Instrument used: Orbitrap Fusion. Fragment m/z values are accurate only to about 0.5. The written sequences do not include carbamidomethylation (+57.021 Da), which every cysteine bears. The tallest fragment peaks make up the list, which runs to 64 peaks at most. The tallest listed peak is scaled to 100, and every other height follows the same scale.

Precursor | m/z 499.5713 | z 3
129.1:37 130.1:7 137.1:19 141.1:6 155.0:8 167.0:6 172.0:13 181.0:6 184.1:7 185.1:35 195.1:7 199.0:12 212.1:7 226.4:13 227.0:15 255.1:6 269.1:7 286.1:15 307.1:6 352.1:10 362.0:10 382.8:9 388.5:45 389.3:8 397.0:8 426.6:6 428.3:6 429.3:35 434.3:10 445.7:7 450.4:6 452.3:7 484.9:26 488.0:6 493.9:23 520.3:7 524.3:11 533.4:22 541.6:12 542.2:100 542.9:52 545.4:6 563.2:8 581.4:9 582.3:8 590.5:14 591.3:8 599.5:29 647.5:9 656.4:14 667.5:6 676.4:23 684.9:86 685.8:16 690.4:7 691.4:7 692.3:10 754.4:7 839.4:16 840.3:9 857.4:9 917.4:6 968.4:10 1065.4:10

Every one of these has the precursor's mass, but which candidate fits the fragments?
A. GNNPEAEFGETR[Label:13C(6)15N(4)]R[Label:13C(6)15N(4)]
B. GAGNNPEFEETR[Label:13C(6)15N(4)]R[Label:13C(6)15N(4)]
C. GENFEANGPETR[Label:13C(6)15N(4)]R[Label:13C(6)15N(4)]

The answer is B, GAGNNPEFEETR[Label:13C(6)15N(4)]R[Label:13C(6)15N(4)].

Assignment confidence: 0.99
Identified fragments:
  542.2 y8++
  684.9 y11++
  129.1 b2+
  185.1 y1+
  429.3 y6++
  599.5 y9++
  484.9 y7-H2O++
  533.4 y8-H2O++
  656.4 y10++
  590.5 y9-H2O++
  434.3 y3-H2O+
  362.0 y8+++
  692.3 y5-H2O+
  857.4 y6+
  581.4 y4+
  563.2 y4-H2O+
  452.3 y3+